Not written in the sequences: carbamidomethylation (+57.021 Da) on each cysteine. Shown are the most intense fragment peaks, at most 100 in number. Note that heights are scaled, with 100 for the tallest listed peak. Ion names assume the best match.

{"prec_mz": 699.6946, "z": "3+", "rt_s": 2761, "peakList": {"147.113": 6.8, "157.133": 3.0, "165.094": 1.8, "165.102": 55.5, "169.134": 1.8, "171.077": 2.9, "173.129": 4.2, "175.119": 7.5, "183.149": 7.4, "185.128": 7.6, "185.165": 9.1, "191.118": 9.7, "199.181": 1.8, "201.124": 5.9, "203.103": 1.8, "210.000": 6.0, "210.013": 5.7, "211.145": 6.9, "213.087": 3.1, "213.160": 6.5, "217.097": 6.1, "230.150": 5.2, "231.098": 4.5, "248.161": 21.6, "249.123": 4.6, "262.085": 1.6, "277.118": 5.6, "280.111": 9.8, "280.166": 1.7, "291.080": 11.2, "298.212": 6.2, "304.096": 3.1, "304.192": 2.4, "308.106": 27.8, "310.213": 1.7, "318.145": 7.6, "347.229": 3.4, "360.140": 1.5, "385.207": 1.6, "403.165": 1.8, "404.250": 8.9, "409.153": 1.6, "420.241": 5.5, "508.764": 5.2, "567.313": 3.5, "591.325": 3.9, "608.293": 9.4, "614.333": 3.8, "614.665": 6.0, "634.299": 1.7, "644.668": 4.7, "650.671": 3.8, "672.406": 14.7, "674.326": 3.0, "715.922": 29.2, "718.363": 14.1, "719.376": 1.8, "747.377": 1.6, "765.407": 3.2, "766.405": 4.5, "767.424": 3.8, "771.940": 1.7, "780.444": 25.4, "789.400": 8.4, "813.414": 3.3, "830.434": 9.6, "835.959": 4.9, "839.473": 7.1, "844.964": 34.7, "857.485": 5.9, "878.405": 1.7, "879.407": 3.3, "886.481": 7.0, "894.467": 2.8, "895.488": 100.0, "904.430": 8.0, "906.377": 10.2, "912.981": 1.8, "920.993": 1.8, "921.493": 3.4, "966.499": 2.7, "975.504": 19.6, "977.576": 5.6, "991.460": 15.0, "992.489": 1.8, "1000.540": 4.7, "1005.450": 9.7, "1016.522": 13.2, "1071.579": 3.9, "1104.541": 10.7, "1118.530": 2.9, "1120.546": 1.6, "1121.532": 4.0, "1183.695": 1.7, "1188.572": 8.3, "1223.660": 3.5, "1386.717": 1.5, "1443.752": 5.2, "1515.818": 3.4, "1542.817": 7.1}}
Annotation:
mz,ion
147.113,y1
248.161,y2
347.229,y3
404.250,y4
567.313,y5
767.424,y7
977.576,y9
672.406,y12++
715.922,y13++
780.444,y14++
844.964,y15++
895.488,y16++
975.504,y17++
650.671,y17+++
308.106,b2
409.153,b3
230.150,y2-H2O
835.959,y15-H2O++
886.481,y16-H2O++
966.499,y17-H2O++
280.111,a2
173.129,internal IS-CO
183.149,internal PL-CO
201.124,internal IS
203.103,internal TE-CO
211.145,internal PL
213.087,internal TE-H2O
231.098,internal TE
262.085,internal CT
360.140,internal TEE
Rank 1: FCTEESPLRPISLYGVTK
Estimated confidence: 0.99
Other contenders: none
Elemental formula: C94H149N23O29S; Monoisotopic mass: 2096.0612 Da; Precursor error: +0.4 ppm; Matched intensity: 48%; Cleavages seen: 13 of 17; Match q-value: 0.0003; From protein: HrEpiB (sll0576, P74729); Protein positions: 131-148; Precursor neutral mass: 2096.062 Da; Order taken from the database: P7-R9, P10-I11, S12-L13

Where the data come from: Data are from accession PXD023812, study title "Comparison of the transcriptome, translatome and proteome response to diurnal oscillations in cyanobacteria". The sample was obtained from Synechocystis sp. PCC 6803 substr. GT-I. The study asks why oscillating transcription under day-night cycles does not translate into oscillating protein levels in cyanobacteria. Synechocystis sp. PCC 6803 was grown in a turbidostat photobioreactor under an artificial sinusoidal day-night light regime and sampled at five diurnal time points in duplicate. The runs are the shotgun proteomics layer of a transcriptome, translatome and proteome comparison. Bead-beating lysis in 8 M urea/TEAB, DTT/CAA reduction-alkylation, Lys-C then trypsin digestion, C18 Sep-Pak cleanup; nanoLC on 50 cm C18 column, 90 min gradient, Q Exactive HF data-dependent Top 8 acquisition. Recorded for this sample: strain: PCC 6803 substrain GT-I; material: cells; medium: BG-11; setting: turbidostat photobioreactor, artificial day-night light regime, 7% CO2. Digestion protease: trypsin. The instrument was Q Exactive HF, and the fragmentation method was HCD.